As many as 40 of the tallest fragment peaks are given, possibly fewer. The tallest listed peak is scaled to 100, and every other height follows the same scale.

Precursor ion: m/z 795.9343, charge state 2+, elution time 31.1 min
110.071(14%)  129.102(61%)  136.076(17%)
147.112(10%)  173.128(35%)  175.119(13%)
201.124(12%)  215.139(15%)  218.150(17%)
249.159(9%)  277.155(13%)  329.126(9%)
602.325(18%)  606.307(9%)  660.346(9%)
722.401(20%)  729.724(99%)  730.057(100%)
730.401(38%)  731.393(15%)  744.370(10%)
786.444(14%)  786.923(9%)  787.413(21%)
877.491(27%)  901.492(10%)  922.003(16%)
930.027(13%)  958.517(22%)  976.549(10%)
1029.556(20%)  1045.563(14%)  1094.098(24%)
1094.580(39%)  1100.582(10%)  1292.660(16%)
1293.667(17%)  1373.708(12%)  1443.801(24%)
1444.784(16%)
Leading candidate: GIKPTWLYTVEGAR (60%)
Fragment assignments: 1094.580: y(9), 787.413: prec-NH3^2, 136.076: Imm-Y, 1293.667: y(11)+i, 1292.660: y(11), 175.119: y(1), 786.923: prec-H2O^2

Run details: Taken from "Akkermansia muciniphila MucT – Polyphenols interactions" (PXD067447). Species: Akkermansia muciniphila ATCC BAA-835. The sample: strain: MucT (ATCC BAA-835); material: cells; medium: basal medium; treatment: vehicle control; time: 12 h. The proteins had been digested by trypsin. The instrument was Orbitrap Exploris 480, and the fragmentation method was HCD.